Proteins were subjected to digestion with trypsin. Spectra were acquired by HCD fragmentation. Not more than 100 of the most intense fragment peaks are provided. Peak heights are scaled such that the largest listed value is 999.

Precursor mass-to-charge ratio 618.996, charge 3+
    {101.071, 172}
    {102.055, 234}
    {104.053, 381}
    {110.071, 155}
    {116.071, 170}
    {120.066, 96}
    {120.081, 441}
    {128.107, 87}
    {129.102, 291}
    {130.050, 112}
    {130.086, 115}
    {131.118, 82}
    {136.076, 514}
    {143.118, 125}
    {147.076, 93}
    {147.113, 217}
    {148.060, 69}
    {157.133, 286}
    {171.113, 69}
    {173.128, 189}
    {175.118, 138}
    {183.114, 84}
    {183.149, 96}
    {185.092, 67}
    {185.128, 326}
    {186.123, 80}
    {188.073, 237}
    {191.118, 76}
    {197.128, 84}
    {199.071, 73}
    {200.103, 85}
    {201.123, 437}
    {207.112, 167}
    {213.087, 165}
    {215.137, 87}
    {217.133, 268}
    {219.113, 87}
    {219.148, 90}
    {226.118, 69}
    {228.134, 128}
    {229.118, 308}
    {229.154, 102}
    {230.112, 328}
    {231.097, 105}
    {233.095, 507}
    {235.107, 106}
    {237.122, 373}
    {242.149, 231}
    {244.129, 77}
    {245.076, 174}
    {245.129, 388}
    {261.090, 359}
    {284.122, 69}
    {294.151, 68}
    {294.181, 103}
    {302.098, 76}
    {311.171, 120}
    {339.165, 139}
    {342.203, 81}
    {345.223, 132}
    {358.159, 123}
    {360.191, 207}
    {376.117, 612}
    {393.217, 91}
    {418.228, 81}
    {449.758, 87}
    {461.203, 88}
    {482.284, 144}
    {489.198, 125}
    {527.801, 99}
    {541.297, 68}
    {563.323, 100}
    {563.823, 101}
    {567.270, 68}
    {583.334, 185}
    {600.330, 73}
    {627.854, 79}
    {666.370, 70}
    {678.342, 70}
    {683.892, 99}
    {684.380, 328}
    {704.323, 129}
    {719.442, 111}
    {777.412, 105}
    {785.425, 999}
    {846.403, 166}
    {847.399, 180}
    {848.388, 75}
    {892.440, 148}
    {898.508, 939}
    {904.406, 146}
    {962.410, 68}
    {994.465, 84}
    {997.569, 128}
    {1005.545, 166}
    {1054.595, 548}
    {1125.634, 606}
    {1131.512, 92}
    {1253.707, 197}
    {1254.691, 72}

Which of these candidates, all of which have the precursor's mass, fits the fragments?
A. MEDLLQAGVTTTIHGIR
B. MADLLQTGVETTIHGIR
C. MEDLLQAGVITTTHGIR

Select C (MEDLLQAGVITTTHGIR). The matched b and y ions number 15 for A, 3 for B and 19 for C.

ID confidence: 0.99
Fragment assignments: 101.07 (immonium Q), 102.06 (immonium E), 104.05 (immonium M), 110.07 (immonium H), 175.12 (y1), 228.13 (int(AGV)), 233.10 (a2), 261.09 (b2), 342.20 (int(DLL)), 345.22 (y3), 358.16 (int(EDL)), 376.12 (b3), 393.22 (y7^2), 449.76 (y8^2), 461.20 (a4), 482.28 (y4), 489.20 (b4), 527.80 (y10^2), 563.32 (y11^2), 563.82 (y11^2 iso1), 583.33 (y5), 666.37 (y6-H2O), 683.89 (y13^2), 684.38 (y6), 785.43 (y7), 898.51 (y8), 997.57 (y9), 1054.60 (y10), 1125.63 (y11), 1253.71 (y12)